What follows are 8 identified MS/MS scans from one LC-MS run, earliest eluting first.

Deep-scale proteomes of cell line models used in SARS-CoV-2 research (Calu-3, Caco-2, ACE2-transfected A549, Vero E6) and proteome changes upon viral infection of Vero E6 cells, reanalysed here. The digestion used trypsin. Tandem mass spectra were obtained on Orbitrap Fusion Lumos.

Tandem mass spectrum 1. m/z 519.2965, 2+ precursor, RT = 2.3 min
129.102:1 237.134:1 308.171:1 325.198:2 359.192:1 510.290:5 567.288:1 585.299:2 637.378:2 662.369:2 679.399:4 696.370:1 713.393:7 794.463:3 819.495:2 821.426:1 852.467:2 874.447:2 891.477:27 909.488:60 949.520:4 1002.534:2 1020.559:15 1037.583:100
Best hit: APRPTRPDK
Conf.: fairly confident, 90%
Molecular formula: C44H76N16O13 | Explained intensity: 65% | Bond coverage: 3 of 8
Assignments:
| m/z | ion |
|---|---|
| 129.102 | y1-H2O |
| 308.171 | b3-NH3 |
| 325.198 | b3 |
| 359.192 | y3 |
| 510.290 | parent-H2O²⁺ |
| 567.288 | int(PTRPD) |
| 662.369 | b6-NH3 |
| 679.399 | b6 |
| 696.370 | y6-NH3 |
| 713.393 | y6 |
| 852.467 | y7-NH3 |
| 874.447 | b8-NH3 |
| 891.477 | b8 |
| 949.520 | y8-NH3 |
| 1037.583 | parent |

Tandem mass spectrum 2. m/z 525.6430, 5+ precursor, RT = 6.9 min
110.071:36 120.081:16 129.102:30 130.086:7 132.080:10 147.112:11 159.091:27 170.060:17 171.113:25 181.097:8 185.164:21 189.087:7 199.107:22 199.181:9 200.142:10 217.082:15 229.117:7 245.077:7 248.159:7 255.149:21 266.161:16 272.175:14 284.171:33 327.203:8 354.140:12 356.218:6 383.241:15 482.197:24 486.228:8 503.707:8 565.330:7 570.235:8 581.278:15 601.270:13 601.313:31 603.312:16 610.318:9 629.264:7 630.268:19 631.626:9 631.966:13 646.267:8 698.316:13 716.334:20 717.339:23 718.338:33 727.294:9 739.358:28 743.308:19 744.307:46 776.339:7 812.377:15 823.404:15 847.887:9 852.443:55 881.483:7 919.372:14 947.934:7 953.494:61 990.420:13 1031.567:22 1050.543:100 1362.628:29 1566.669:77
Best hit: WLDESTPTKPIDNHAC[Carbamidomethyl]LC[Carbamidomethyl]SHDK
Conf.: fairly confident, 85%
Alternative assignments: something else - doubtful, 15%
Molecular formula: C111H170N32O38S2 | Explained intensity: 20% | Bond coverage: 6 of 21
Assignments:
| m/z | ion |
|---|---|
| 110.071 | immonium H |
| 129.102 | y1-H2O |
| 130.086 | y1-NH3 |
| 147.112 | y1 |
| 159.091 | immonium W |
| 272.175 | a2 |
| 486.228 | y4 |
| 631.626 | y16³⁺ |
| 631.966 | y16³⁺+i |
| 847.887 | y14²⁺ |
| 919.372 | y7 |
| 1566.669 | y13 |
Probably co-isolated: SEHQFNIDSMVHK, 3+, precursor 524.58. Ions: b2 217.082, y2 284.171, b3 354.140, y3 383.241, b4 482.197, y5 601.313, b5 629.264, y6 716.334, b6 743.308

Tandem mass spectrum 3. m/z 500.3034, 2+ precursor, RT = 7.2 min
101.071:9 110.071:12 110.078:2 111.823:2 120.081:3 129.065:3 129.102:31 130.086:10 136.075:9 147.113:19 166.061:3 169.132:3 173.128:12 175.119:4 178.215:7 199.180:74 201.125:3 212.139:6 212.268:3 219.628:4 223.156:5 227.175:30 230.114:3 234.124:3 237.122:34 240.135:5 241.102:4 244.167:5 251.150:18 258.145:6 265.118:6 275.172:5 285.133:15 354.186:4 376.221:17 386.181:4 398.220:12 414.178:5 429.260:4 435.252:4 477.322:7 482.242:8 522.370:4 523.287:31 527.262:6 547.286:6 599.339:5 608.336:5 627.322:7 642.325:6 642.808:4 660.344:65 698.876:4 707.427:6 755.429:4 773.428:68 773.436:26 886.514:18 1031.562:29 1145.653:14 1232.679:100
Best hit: LILHFTQK
Conf.: confident, 99%
Molecular formula: C48H78N12O11 | Explained intensity: 58% | Bond coverage: 7 of 7
Assignments:
| m/z | ion |
|---|---|
| 101.071 | immonium Q |
| 110.071 | immonium H |
| 120.081 | immonium F |
| 129.102 | y1-H2O |
| 130.086 | y1-NH3 |
| 147.113 | y1 |
| 199.180 | a2 |
| 223.156 | int(LH-CO) |
| 227.175 | b2 |
| 230.114 | int(TQ) |
| 251.150 | int(LH) |
| 258.145 | y2-NH3 |
| 275.172 | y2 |
| 285.133 | int(HF) |
| 376.221 | y3 |
| 386.181 | int(HFT) |
| 398.220 | int(LHF) |
| 435.252 | y7-NH3²⁺ |
| 477.322 | b4 |
| 523.287 | y4 |
| 642.325 | y5-H2O |
| 660.344 | y5 |
| 707.427 | b6-H2O |
| 755.429 | y6-H2O |
| 773.428 | y6 |
| 886.514 | y7 |

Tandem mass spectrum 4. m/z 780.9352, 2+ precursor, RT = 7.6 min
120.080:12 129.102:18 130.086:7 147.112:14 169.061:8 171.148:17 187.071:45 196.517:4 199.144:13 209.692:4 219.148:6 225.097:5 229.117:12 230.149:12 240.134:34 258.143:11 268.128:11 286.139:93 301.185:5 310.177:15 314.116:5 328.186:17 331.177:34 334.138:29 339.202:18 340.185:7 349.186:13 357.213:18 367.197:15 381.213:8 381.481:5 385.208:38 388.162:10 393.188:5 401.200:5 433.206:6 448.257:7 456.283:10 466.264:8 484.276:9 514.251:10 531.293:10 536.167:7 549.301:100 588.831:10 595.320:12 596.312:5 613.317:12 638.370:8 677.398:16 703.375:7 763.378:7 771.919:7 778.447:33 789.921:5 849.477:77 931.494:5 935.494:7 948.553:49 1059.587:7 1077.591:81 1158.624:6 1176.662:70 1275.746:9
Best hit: EGVVVEVATKPAAYK
Conf.: confident, 99%
Molecular formula: C71H117N17O22 | Explained intensity: 78% | Bond coverage: 12 of 14
Assignments:
| m/z | ion |
|---|---|
| 129.102 | y1-H2O |
| 130.086 | y1-NH3 |
| 147.112 | y1 |
| 169.061 | b2-H2O |
| 171.148 | int(VV-CO) |
| 187.071 | b2 |
| 199.144 | int(VV) |
| 229.117 | int(VE) |
| 230.149 | int(TK) |
| 240.134 | int(PAA) |
| 258.143 | a3 |
| 268.128 | b3-H2O |
| 286.139 | b3 |
| 301.185 | int(ATK) |
| 310.177 | y2 |
| 328.186 | int(VVE) |
| 357.213 | a4 |
| 367.197 | b4-H2O |
| 381.213 | y3 |
| 385.208 | b4 |
| 401.200 | int(EVAT) |
| 456.283 | a5 |
| 466.264 | b5-H2O |
| 484.276 | b5 |
| 549.301 | y5 |
| 588.831 | y11²⁺ |
| 613.317 | b6 |
| 638.370 | y12²⁺ |
| 677.398 | y6 |
| 771.919 | parent-H2O²⁺ |
| 778.447 | y7 |
| 849.477 | y8 |
| 948.553 | y9 |
| 1059.587 | y10-H2O |
| 1077.591 | y10 |
| 1176.662 | y11 |
| 1275.746 | y12 |

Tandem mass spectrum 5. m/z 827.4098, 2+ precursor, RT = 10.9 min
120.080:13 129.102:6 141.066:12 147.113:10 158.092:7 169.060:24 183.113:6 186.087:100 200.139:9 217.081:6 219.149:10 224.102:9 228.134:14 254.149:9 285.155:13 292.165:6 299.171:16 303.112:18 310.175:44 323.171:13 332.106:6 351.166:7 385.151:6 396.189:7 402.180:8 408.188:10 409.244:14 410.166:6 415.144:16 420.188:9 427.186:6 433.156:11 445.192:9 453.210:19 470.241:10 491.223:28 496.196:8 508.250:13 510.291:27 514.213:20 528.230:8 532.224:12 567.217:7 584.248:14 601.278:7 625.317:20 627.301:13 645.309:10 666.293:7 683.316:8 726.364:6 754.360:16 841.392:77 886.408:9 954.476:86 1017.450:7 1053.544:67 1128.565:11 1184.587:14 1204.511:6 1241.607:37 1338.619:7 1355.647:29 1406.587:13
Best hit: ANLNGMVISEDTVYK
Conf.: confident, 99%
Molecular formula: C71H116N18O25S | Explained intensity: 71% | Bond coverage: 13 of 14
Assignments:
| m/z | ion |
|---|---|
| 129.102 | y1-H2O |
| 147.113 | y1 |
| 158.092 | a2 |
| 169.060 | b2-NH3 |
| 186.087 | b2 |
| 200.139 | int(NL-CO) |
| 217.081 | int(SE) |
| 228.134 | int(NL) |
| 285.155 | int(LNG) |
| 292.165 | y2-H2O |
| 299.171 | b3 |
| 303.112 | int(NGM) |
| 310.175 | y2 |
| 332.106 | int(SED) |
| 396.189 | b4-NH3 |
| 402.180 | int(NGMV) |
| 409.244 | y3 |
| 433.156 | int(SEDT) |
| 445.192 | int(ISED) |
| 453.210 | b5-NH3 |
| 510.291 | y4 |
| 584.248 | b6-NH3 |
| 601.278 | b6 |
| 625.317 | y5 |
| 683.316 | b7-NH3 |
| 726.364 | y13-NH3²⁺ |
| 754.360 | y6 |
| 841.392 | y7 |
| 954.476 | y8 |
| 1053.544 | y9 |
| 1184.587 | y10 |
| 1241.607 | y11 |
| 1338.619 | y12-NH3 |
| 1355.647 | y12 |

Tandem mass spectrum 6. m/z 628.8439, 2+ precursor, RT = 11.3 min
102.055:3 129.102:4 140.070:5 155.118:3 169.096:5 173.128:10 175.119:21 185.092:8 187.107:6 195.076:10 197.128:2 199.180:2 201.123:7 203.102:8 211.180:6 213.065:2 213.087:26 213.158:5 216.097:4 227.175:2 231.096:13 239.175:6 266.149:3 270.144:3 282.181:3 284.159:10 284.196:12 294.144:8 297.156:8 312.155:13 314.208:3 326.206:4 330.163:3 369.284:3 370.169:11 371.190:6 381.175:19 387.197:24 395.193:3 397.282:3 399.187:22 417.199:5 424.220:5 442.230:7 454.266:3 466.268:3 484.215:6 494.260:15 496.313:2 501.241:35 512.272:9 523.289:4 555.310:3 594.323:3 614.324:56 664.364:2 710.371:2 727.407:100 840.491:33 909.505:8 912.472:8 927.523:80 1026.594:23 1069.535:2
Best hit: ETVSILLNPDR
Conf.: confident, 99%
Molecular formula: C54H93N15O19 | Explained intensity: 73% | Bond coverage: 8 of 10
Assignments:
| m/z | ion |
|---|---|
| 102.055 | a1 |
| 169.096 | int(VS-H2O) |
| 173.128 | int(TV-CO) |
| 175.119 | y1 |
| 187.107 | int(VS) |
| 199.180 | int(IL-CO) |
| 201.123 | int(TV) |
| 203.102 | a2 |
| 213.087 | b2-H2O |
| 227.175 | int(IL) |
| 231.096 | b2 |
| 312.155 | b3-H2O |
| 314.208 | int(SIL) |
| 330.163 | b3 |
| 370.169 | y3-NH3 |
| 387.197 | y3 |
| 399.187 | b4-H2O |
| 417.199 | b4 |
| 484.215 | y4-NH3 |
| 501.241 | y4 |
| 512.272 | b5-H2O |
| 614.324 | y5 |
| 727.407 | y6 |
| 840.491 | y7 |
| 909.505 | y8-H2O |
| 927.523 | y8 |
| 1026.594 | y9 |

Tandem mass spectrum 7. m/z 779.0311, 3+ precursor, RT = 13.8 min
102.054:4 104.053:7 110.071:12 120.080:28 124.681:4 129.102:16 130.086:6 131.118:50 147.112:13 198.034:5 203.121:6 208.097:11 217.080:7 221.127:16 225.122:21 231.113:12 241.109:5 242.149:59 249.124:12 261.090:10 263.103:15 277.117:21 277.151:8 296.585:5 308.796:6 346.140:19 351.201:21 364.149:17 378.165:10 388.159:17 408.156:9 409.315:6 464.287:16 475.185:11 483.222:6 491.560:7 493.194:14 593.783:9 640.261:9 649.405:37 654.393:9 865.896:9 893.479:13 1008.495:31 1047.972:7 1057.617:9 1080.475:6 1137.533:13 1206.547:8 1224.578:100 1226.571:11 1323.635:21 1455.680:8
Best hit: LQFDTFEMVSEDEDGKLGFK
Conf.: confident, 99%
Molecular formula: C104H155N23O36S | Explained intensity: 74% | Bond coverage: 11 of 19
Assignments:
| m/z | ion |
|---|---|
| 102.054 | immonium E |
| 104.053 | immonium M |
| 120.080 | immonium F |
| 129.102 | y1-H2O |
| 130.086 | y1-NH3 |
| 147.112 | y1 |
| 203.121 | int(MV-CO) |
| 217.080 | int(DT) |
| 221.127 | int(TF-CO) |
| 225.122 | b2-NH3 |
| 231.113 | int(MV) |
| 242.149 | b2 |
| 249.124 | int(TF) |
| 261.090 | int(EM) |
| 263.103 | int(FD) |
| 277.117 | int(FE) |
| 277.151 | y2-NH3 |
| 346.140 | int(FDT-H2O) |
| 351.201 | y3 |
| 364.149 | int(FDT) |
| 378.165 | int(TFE) |
| 408.156 | int(FEM) |
| 464.287 | y4 |
| 493.194 | int(DTFE) |
| 649.405 | y6 |
| 865.896 | y15²⁺ |
| 893.479 | y8 |
| 1008.495 | y9 |
| 1137.533 | y10 |
| 1206.547 | y11-H2O |
| 1224.578 | y11 |
| 1323.635 | y12 |

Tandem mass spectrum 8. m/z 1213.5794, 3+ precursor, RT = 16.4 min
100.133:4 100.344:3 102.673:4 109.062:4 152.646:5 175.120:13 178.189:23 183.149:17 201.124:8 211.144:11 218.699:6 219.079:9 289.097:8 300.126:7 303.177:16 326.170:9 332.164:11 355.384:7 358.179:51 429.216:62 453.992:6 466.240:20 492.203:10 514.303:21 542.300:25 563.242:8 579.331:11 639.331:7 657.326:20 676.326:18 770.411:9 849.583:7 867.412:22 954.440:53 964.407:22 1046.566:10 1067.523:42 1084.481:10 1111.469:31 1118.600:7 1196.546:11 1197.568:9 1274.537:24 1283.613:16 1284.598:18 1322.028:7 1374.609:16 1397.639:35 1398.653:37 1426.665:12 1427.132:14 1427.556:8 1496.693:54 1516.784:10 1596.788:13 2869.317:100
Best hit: DLPLM[Oxidation]ALPPC[Carbamidomethyl]HALC[Carbamidomethyl]QFYVVNSELSC[Carbamidomethyl]QLYQR
Conf.: fairly confident, 90%
Molecular formula: C160H248N42O47S4 | Explained intensity: 69% | Bond coverage: 13 of 29
Assignments:
| m/z | ion |
|---|---|
| 175.120 | y1 |
| 183.149 | int(LP-CO) |
| 201.124 | a2 |
| 211.144 | int(LP) |
| 219.079 | int(M[Oxidation]A) |
| 289.097 | int(C[Carbamidomethyl]Q) |
| 303.177 | y2 |
| 326.170 | b3 |
| 332.164 | int(LM[Oxidation]A) |
| 358.179 | int(PLM[Oxidation]) |
| 429.216 | int(PLM[Oxidation]A) |
| 466.240 | y3 |
| 492.203 | int(PPC[Carbamidomethyl]H) |
| 542.300 | int(PLM[Oxidation]AL) |
| 563.242 | int(PPC[Carbamidomethyl]HA) |
| 579.331 | y4 |
| 657.326 | b6 |
| 676.326 | int(PPC[Carbamidomethyl]HAL) |
| 770.411 | b7 |
| 867.412 | y6 |
| 954.440 | y7 |
| 1067.523 | y8 |
| 1283.613 | y10 |
| 1397.639 | y11 |
| 1398.653 | y11+i |
| 1426.665 | y23-NH3²⁺ |
| 1496.693 | y12 |
| 2869.317 | y23 |